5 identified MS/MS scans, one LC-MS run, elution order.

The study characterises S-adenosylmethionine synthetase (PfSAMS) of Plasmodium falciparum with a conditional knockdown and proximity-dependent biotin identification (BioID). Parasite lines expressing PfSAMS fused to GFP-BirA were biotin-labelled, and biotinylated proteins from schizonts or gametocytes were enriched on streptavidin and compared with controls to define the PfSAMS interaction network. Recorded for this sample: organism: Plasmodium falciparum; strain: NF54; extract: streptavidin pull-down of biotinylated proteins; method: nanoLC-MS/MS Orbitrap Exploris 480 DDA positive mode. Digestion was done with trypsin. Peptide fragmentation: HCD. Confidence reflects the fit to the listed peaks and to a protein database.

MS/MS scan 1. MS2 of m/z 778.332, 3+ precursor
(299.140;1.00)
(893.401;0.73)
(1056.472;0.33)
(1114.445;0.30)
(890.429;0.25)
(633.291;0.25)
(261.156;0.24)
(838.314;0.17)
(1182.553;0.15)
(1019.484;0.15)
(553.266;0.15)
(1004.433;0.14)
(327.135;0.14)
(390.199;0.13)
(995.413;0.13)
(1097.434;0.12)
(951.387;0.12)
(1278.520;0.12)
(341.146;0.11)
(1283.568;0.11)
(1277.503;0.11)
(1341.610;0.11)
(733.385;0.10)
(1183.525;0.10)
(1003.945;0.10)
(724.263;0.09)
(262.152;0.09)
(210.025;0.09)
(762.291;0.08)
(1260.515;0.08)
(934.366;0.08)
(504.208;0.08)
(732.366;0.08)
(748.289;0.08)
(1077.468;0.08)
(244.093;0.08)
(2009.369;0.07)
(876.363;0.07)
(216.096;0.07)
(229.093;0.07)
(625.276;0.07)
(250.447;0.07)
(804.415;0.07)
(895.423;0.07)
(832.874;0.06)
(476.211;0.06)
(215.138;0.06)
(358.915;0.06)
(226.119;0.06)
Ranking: {"YYNNDGGEHNIYPNEYENK": "90%"}
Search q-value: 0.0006
Matched peaks:
(299.140;1.00) a2
(893.401;0.73) y7
(1056.472;0.33) y8
(1114.445;0.30) unknown
(890.429;0.25) unknown
(633.291;0.25) y10-H2O(2+)
(261.156;0.24) y2
(838.314;0.17) unknown
(1182.553;0.15) unknown
(1019.484;0.15) unknown
(553.266;0.15) y4
(1004.433;0.14) unknown
(327.135;0.14) b2
(390.199;0.13) y3
(995.413;0.13) y17-NH3(2+)
(1097.434;0.12) unknown
(951.387;0.12) unknown
(1278.520;0.12) unknown
(341.146;0.11) internal-PNE
(1283.568;0.11) y10
(1277.503;0.11) b11
(1341.610;0.11) unknown
(733.385;0.10) unknown
(1183.525;0.10) unknown
(1003.945;0.10) y17(2+)
(724.263;0.09) unknown
(262.152;0.09) unknown
(210.025;0.09) unknown
(762.291;0.08) unknown
(1260.515;0.08) b11-NH3
(934.366;0.08) unknown
(504.208;0.08) internal-YPNE
(732.366;0.08) unknown
(748.289;0.08) unknown
(1077.468;0.08) unknown
(244.093;0.08) internal-NE
(2009.369;0.07) unknown
(876.363;0.07) y7-NH3
(216.096;0.07) internal-NE-CO
(229.093;0.07) internal-NN
(625.276;0.07) unknown
(250.447;0.07) unknown
(804.415;0.07) unknown
(895.423;0.07) unknown
(832.874;0.06) unknown
(476.211;0.06) unknown
(215.138;0.06) unknown
(358.915;0.06) unknown
(226.119;0.06) unknown

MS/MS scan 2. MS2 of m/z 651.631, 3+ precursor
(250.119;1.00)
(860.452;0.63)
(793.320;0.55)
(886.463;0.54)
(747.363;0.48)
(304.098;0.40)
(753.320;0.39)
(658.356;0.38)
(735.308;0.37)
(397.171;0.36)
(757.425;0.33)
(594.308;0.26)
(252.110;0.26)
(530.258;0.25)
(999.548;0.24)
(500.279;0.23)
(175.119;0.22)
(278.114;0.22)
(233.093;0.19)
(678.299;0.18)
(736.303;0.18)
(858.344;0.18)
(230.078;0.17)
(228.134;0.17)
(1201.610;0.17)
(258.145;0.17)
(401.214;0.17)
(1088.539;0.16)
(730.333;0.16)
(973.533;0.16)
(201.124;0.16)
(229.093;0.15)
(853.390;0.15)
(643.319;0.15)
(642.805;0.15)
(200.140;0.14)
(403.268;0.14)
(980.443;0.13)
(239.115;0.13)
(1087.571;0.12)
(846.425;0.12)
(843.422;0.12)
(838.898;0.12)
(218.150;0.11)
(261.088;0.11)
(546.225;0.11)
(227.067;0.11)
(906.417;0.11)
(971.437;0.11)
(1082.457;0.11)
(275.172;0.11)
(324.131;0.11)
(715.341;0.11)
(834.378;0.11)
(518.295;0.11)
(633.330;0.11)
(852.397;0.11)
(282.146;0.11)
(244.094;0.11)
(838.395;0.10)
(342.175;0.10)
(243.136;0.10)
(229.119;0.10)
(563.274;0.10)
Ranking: {"NYDNNMNNIINDDKQK": "99%"}
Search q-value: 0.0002
Matched peaks:
(250.119;1.00) a2
(860.452;0.63) y7
(793.320;0.55) unknown
(886.463;0.54) unknown
(747.363;0.48) y6
(304.098;0.40) unknown
(753.320;0.39) unknown
(658.356;0.38) unknown
(735.308;0.37) unknown
(397.171;0.36) unknown
(757.425;0.33) unknown
(594.308;0.26) unknown
(252.110;0.26) unknown
(530.258;0.25) unknown
(999.548;0.24) unknown
(500.279;0.23) y4-H2O
(175.119;0.22) unknown
(278.114;0.22) b2
(233.093;0.19) unknown
(678.299;0.18) unknown
(736.303;0.18) unknown
(858.344;0.18) unknown
(230.078;0.17) unknown
(228.134;0.17) unknown
(1201.610;0.17) y10
(258.145;0.17) y2-NH3
(401.214;0.17) unknown
(1088.539;0.16) unknown
(730.333;0.16) y6-NH3
(973.533;0.16) y8
(201.124;0.16) unknown
(229.093;0.15) unknown
(853.390;0.15) unknown
(643.319;0.15) unknown
(642.805;0.15) unknown
(200.140;0.14) unknown
(403.268;0.14) y3
(980.443;0.13) unknown
(239.115;0.13) unknown
(1087.571;0.12) y9
(846.425;0.12) unknown
(843.422;0.12) y7-NH3
(838.898;0.12) y14(2+) iso1
(218.150;0.11) unknown
(261.088;0.11) b2-NH3
(546.225;0.11) unknown
(227.067;0.11) unknown
(906.417;0.11) unknown
(971.437;0.11) unknown
(1082.457;0.11) unknown
(275.172;0.11) y2
(324.131;0.11) unknown
(715.341;0.11) y12-NH3(2+)
(834.378;0.11) unknown
(518.295;0.11) y4
(633.330;0.11) y5
(852.397;0.11) unknown
(282.146;0.11) unknown
(244.094;0.11) unknown
(838.395;0.10) y14(2+)
(342.175;0.10) internal-NNI
(243.136;0.10) unknown
(229.119;0.10) unknown
(563.274;0.10) unknown

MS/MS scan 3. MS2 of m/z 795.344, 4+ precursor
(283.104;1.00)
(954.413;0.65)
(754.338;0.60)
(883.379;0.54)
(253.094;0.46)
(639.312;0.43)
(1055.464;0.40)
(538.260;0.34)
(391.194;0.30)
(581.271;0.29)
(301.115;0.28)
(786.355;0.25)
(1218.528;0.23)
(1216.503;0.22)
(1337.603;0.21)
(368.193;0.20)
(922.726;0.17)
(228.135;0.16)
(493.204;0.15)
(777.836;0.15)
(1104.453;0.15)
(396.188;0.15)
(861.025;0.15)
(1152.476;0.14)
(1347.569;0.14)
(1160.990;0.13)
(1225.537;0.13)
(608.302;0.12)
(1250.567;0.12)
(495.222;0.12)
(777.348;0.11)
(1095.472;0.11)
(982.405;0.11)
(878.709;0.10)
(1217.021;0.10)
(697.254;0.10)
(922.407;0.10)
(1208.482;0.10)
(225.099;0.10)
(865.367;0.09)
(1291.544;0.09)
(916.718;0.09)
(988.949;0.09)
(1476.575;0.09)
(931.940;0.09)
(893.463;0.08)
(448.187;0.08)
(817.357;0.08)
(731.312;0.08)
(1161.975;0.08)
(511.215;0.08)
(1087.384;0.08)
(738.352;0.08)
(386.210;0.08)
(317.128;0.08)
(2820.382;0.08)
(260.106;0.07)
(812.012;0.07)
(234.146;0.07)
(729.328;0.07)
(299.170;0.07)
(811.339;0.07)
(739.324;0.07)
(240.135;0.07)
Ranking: {"EGNLNAMQNDDDKEKEEYTAEDTFSER": "90%"}
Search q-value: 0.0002
Matched peaks:
(283.104;1.00) b3-H2O
(954.413;0.65) y8
(754.338;0.60) y6
(883.379;0.54) y7
(253.094;0.46) unknown
(639.312;0.43) y5
(1055.464;0.40) y9
(538.260;0.34) y4
(391.194;0.30) y3
(581.271;0.29) b6-H2O
(301.115;0.28) b3
(786.355;0.25) unknown
(1218.528;0.23) y10
(1216.503;0.22) y20-NH3(2+)
(1337.603;0.21) unknown
(368.193;0.20) unknown
(922.726;0.17) unknown
(228.135;0.16) internal-NL
(493.204;0.15) unknown
(777.836;0.15) unknown
(1104.453;0.15) b19-NH3(2+)
(396.188;0.15) b4-H2O
(861.025;0.15) unknown
(1152.476;0.14) y19-NH3(2+)
(1347.569;0.14) y11
(1160.990;0.13) y19(2+)
(1225.537;0.13) unknown
(608.302;0.12) unknown
(1250.567;0.12) unknown
(495.222;0.12) unknown
(777.348;0.11) unknown
(1095.472;0.11) unknown
(982.405;0.11) unknown
(878.709;0.10) unknown
(1217.021;0.10) unknown
(697.254;0.10) unknown
(922.407;0.10) unknown
(1208.482;0.10) unknown
(225.099;0.10) unknown
(865.367;0.09) y7-H2O
(1291.544;0.09) unknown
(916.718;0.09) unknown
(988.949;0.09) y16(2+)
(1476.575;0.09) unknown
(931.940;0.09) unknown
(893.463;0.08) unknown
(448.187;0.08) unknown
(817.357;0.08) unknown
(731.312;0.08) unknown
(1161.975;0.08) unknown
(511.215;0.08) b5-NH3
(1087.384;0.08) unknown
(738.352;0.08) unknown
(386.210;0.08) unknown
(317.128;0.08) internal-NAM
(2820.382;0.08) unknown
(260.106;0.07) internal-MQ
(812.012;0.07) unknown
(234.146;0.07) unknown
(729.328;0.07) unknown
(299.170;0.07) internal-LNA
(811.339;0.07) unknown
(739.324;0.07) unknown
(240.135;0.07) unknown

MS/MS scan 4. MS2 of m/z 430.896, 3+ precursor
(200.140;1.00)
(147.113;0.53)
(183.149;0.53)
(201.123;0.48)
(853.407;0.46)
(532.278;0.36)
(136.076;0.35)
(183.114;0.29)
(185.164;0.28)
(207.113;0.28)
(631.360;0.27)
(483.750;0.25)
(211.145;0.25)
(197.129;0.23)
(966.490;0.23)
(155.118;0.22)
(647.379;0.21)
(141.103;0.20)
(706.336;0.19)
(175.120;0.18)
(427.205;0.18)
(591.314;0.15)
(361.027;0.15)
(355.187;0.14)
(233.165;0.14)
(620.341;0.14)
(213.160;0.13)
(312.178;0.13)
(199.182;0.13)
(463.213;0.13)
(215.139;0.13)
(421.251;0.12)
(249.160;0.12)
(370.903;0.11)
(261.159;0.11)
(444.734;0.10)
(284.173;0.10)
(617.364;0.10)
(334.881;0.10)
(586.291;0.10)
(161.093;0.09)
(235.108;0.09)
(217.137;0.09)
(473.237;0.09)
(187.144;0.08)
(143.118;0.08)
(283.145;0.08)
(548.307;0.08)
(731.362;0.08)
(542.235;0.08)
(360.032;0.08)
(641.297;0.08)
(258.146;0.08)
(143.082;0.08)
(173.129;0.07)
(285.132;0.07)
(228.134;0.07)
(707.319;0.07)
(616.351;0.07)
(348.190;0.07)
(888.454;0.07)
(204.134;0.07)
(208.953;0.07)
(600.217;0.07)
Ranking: {"NLPLFDKDNSK": "99%"}
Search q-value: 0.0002
Matched peaks:
(200.140;1.00) a2
(147.113;0.53) y1
(183.149;0.53) unknown
(201.123;0.48) unknown
(853.407;0.46) y7
(532.278;0.36) y9(2+)
(136.076;0.35) unknown
(183.114;0.29) unknown
(185.164;0.28) unknown
(207.113;0.28) unknown
(631.360;0.27) unknown
(483.750;0.25) y8(2+)
(211.145;0.25) unknown
(197.129;0.23) unknown
(966.490;0.23) y8
(155.118;0.22) unknown
(647.379;0.21) unknown
(141.103;0.20) unknown
(706.336;0.19) y6
(175.120;0.18) unknown
(427.205;0.18) y7(2+)
(591.314;0.15) y5
(361.027;0.15) unknown
(355.187;0.14) y9(3+)
(233.165;0.14) unknown
(620.341;0.14) unknown
(213.160;0.13) unknown
(312.178;0.13) unknown
(199.182;0.13) unknown
(463.213;0.13) y4
(215.139;0.13) unknown
(421.251;0.12) b4-NH3
(249.160;0.12) unknown
(370.903;0.11) unknown
(261.159;0.11) unknown
(444.734;0.10) unknown
(284.173;0.10) unknown
(617.364;0.10) unknown
(334.881;0.10) unknown
(586.291;0.10) unknown
(161.093;0.09) unknown
(235.108;0.09) unknown
(217.137;0.09) unknown
(473.237;0.09) internal-PLFD
(187.144;0.08) unknown
(143.118;0.08) unknown
(283.145;0.08) unknown
(548.307;0.08) unknown
(731.362;0.08) unknown
(542.235;0.08) unknown
(360.032;0.08) unknown
(641.297;0.08) unknown
(258.146;0.08) unknown
(143.082;0.08) unknown
(173.129;0.07) unknown
(285.132;0.07) unknown
(228.134;0.07) b2
(707.319;0.07) unknown
(616.351;0.07) unknown
(348.190;0.07) y3
(888.454;0.07) unknown
(204.134;0.07) unknown
(208.953;0.07) unknown
(600.217;0.07) unknown

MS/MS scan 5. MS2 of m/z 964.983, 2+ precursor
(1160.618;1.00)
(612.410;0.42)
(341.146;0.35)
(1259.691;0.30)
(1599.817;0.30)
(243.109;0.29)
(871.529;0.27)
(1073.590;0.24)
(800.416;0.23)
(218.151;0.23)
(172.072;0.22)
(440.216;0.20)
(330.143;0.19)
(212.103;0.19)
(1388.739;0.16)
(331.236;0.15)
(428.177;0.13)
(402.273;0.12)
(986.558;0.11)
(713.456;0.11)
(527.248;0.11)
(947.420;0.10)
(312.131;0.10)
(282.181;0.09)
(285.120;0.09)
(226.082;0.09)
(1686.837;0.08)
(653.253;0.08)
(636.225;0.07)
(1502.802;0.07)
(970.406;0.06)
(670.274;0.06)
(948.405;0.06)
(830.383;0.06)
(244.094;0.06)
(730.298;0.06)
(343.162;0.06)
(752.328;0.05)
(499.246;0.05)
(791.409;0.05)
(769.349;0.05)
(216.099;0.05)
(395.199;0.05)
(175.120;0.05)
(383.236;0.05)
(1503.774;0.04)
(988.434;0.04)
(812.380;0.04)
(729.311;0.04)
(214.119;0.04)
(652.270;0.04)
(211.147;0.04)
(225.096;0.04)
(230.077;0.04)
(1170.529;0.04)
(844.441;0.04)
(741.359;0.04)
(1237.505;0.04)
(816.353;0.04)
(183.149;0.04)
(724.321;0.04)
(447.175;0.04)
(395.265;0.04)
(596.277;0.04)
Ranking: {"NGASPNEVSSDGTTPLAIAK": "99%"}
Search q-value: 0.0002
Matched peaks:
(1160.618;1.00) y12
(612.410;0.42) y6
(341.146;0.35) internal-PNE
(1259.691;0.30) y13
(1599.817;0.30) y16
(243.109;0.29) b3
(871.529;0.27) y9
(1073.590;0.24) y11
(800.416;0.23) y16(2+)
(218.151;0.23) y2
(172.072;0.22) b2
(440.216;0.20) internal-PNEV
(330.143;0.19) b4
(212.103;0.19) internal-PN
(1388.739;0.16) y14
(331.236;0.15) y3
(428.177;0.13) internal-SPNE
(402.273;0.12) y4
(986.558;0.11) y10
(713.456;0.11) y7
(527.248;0.11) internal-PNEVS
(947.420;0.10) unknown
(312.131;0.10) b4-H2O
(282.181;0.09) internal-PLA
(285.120;0.09) unknown
(226.082;0.09) b3-NH3
(1686.837;0.08) y17
(653.253;0.08) b7-NH3
(636.225;0.07) unknown
(1502.802;0.07) unknown
(970.406;0.06) unknown
(670.274;0.06) b7
(948.405;0.06) unknown
(830.383;0.06) unknown
(244.094;0.06) internal-NE
(730.298;0.06) unknown
(343.162;0.06) internal-NEV
(752.328;0.05) b8-NH3
(499.246;0.05) unknown
(791.409;0.05) y16-H2O(2+)
(769.349;0.05) b8
(216.099;0.05) internal-GAS
(395.199;0.05) unknown
(175.120;0.05) unknown
(383.236;0.05) unknown
(1503.774;0.04) unknown
(988.434;0.04) unknown
(812.380;0.04) unknown
(729.311;0.04) unknown
(214.119;0.04) unknown
(652.270;0.04) b7-H2O
(211.147;0.04) internal-PL
(225.096;0.04) b3-H2O
(230.077;0.04) unknown
(1170.529;0.04) unknown
(844.441;0.04) unknown
(741.359;0.04) a8
(1237.505;0.04) unknown
(816.353;0.04) unknown
(183.149;0.04) internal-PL-CO
(724.321;0.04) unknown
(447.175;0.04) unknown
(395.265;0.04) internal-PLAI
(596.277;0.04) unknown